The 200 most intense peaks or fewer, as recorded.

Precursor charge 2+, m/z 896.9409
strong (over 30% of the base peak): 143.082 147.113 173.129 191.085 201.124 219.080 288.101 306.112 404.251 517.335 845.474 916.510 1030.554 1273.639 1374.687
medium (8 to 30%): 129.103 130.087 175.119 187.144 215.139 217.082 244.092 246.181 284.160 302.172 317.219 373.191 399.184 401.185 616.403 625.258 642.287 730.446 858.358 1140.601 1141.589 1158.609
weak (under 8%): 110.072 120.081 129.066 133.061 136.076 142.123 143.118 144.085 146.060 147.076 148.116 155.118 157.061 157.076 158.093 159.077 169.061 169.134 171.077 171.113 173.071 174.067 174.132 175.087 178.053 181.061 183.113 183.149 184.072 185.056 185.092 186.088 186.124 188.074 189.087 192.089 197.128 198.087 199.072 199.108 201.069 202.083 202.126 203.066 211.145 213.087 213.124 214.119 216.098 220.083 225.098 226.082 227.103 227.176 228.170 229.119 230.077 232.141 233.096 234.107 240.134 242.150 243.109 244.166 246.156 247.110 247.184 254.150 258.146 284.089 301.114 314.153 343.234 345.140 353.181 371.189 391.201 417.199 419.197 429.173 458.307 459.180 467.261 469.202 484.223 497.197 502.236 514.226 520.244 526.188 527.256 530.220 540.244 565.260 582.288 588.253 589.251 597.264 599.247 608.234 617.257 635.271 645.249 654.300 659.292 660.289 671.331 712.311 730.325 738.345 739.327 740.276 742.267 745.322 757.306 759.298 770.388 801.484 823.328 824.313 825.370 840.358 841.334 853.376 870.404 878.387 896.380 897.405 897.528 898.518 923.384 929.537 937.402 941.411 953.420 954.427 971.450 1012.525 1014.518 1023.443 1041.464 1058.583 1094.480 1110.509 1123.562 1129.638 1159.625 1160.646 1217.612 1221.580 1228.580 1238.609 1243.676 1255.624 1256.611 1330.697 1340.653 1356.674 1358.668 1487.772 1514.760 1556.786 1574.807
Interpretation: SMSLTDQNADNVLSAVK (99%)
Modified residues: none; Molecular formula: C73H125N21O29S; Calculated monoisotopic mass: 1791.8673 Da; Mass error: -0.0 ppm; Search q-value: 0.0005; Observed mass: 1791.867 Da; Residues the ladder does not order: S1-M2
Assigned peaks:
- y1, 147.11
- y2, 246.18
- y3, 317.22
- y4, 404.25
- y5, 517.34
- y6, 616.40
- y7, 730.45
- y8, 845.47
- y9, 916.51
- y10, 1030.55
- y11, 1158.61
- y12, 1273.64
- y13, 1374.69
- y14, 1487.77
- y15, 1574.81
- b2, 219.08
- b3, 306.11
- b4, 419.20
- b5, 520.24
- b6, 635.27
- y1-H2O, 129.10
- y1-NH3, 130.09
- y2-H2O, 228.17
- y11-H2O, 1140.60
- y11-NH3, 1141.59
- y12-H2O, 1255.62
- y12-NH3, 1256.61
- y13-H2O, 1356.67
- y15-H2O, 1556.79
- b2-H2O, 201.07
- b3-H2O, 288.10
- b4-H2O, 401.19
- b5-H2O, 502.24
- b6-H2O, 617.26
- b7-H2O, 745.32
- a2, 191.09
- a4, 391.20
- internal AV-CO, 143.12
- internal NA-CO, 158.09
- internal SA, 159.08
- internal AV, 171.11
- internal SL-CO, 173.13
- internal SL-H2O, 183.11
- internal NA, 186.09
- internal NV-CO, 186.12
- internal LT-CO, 187.14
- internal TD-CO, 189.09
- internal LT-H2O, 197.13
- internal TD-H2O, 199.07
- internal SL, 201.12
- internal DN-CO, 202.08
- internal NV, 214.12
- internal LT, 215.14
- internal DQ-CO, 216.10
- internal TD, 217.08
- internal DN, 230.08
- internal SAV-H2O, 240.13
- internal QN, 243.11
- internal DQ, 244.09
- internal SAV, 258.15
- internal SLT-H2O, 284.16
- internal NAD, 301.11
- internal SLT, 302.17
- internal TDQ, 345.14
- internal SLTD, 417.20
- internal DQNA, 429.17
- internal TDQN, 459.18
- y1 M+1, 148.12
- internal SL-CO M+1, 174.13
- a2 M+1, 192.09
- internal SL M+1, 202.13
- b2 M+1, 220.08
- y2 M+1, 247.18

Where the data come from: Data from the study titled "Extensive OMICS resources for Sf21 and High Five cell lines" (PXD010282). Species in the dataset: Spodoptera frugiperda and Trichoplusia ni. Sample details: strain: Sf21; material: cells; extract: tryptic peptides, high pH reversed-phase prefractionated; method: MaxQuant Andromeda peak list, HCD FTMS. Proteins were cut into peptides with trypsin. Note that fragments of known charge are reported as if singly charged.